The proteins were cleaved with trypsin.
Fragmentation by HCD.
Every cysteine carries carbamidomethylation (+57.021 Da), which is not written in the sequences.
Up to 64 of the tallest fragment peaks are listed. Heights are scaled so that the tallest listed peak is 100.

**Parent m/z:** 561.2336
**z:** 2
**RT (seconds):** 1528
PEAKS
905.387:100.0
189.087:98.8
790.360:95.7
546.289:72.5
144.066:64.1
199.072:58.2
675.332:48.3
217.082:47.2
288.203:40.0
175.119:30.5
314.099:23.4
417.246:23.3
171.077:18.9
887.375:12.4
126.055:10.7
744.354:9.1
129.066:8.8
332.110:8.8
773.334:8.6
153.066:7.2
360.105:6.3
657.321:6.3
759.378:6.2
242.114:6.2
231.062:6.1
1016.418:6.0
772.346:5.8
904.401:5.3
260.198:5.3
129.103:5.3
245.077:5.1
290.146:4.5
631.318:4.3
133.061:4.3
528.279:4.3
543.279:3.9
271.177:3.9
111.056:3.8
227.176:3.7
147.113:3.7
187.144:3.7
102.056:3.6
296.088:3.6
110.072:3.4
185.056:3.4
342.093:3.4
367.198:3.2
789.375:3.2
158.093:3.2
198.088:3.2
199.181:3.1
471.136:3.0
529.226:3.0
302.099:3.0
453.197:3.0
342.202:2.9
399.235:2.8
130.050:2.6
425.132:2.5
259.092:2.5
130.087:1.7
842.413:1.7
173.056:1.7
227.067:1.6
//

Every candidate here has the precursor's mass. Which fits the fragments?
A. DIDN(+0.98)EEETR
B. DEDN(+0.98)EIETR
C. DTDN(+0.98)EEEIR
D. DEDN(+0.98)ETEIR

Option C: DTDN(+0.98)EEEIR.

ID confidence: 99%
Identified fragments:
ion	m/z
y7	905.387
a2	189.087
y6	790.360
y4	546.289
b2-H2O	199.072
y5	675.332
b2	217.082
y2	288.203
y1	175.119
b3-H2O	314.099
y3	417.246
y7-H2O	887.375
b3	332.110
y6-NH3	773.334
DN(+0.98)E internal	360.105
y5-H2O	657.321
DN(+0.98) internal	231.062
y6-H2O	772.346
N(+0.98)E internal	245.077
y4-H2O	528.279
y2-NH3	271.177
imm. E	102.056
DN(+0.98)E-H2O internal	342.093
y1-NH3	158.093
y7²⁺	453.197
y3-H2O	399.235
EE internal	259.092
N(+0.98)E-H2O internal	227.067